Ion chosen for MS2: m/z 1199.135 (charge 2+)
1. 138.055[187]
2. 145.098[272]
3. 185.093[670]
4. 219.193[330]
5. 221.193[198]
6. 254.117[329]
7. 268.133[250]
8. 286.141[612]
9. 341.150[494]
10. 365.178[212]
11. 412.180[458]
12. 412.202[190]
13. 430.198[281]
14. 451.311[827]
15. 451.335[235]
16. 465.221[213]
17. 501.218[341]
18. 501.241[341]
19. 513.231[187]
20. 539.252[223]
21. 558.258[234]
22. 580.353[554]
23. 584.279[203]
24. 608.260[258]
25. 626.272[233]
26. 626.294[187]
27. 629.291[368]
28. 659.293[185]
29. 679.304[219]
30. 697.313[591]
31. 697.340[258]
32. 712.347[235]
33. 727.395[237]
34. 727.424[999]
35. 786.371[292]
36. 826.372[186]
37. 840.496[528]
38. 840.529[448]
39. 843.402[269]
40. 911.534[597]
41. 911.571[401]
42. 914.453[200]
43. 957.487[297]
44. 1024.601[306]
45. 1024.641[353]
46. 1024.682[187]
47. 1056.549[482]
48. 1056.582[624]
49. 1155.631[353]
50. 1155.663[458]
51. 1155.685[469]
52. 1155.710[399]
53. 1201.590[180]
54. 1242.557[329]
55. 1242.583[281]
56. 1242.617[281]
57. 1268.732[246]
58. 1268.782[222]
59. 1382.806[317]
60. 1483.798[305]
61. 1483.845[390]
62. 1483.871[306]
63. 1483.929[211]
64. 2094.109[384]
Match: (ac)-AATPSSSAAGATNIMLAIFEK(itraq8)
Posterior probability: 0.99
Lower-ranked matches: none
PTMs: acetylation on the N-terminus and an iTRAQ 8-plex tag on K21
Formula: C98[13C]7H173N26[15N]O34S
Calculated monoisotopic mass: 2396.2564 Da
Share of listed intensity explained: 49%
Cleavages seen: 14 of 20
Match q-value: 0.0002
Measured neutral mass: 2396.255 Da
Fragment ions: 185.09 is b2 | 268.13 is b3-H2O | 286.14 is b3 | 365.18 is b4-H2O | 430.20 is int(PSSSA) | 451.31 is y1 | 501.24 is int(PSSSAA) | 539.25 is b6-H2O | 580.35 is y2 | 626.27 is b7-H2O | 697.31 is b8-H2O | 727.42 is y3 | 786.37 is b9 | 840.53 is y4 | 843.40 is b10 | 911.53 is y5 | 914.45 is b11 | 1024.64 is y6 | 1056.58 is y18 2+ | 1155.69 is y7 | 1242.58 is b14 | 1268.78 is y8 | 1382.81 is y9 | 1483.85 is y10 | 2094.11 is y18-H2O

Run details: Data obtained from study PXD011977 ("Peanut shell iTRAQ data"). Taxonomy: Arachis hypogaea. Sample conditions: run type: fraction series; material: shell; extract: high-pH reversed-phase peptide fraction; itraq channels: mixed treatment conditions. Cleaved with trypsin. MS/MS acquired on TripleTOF 5600.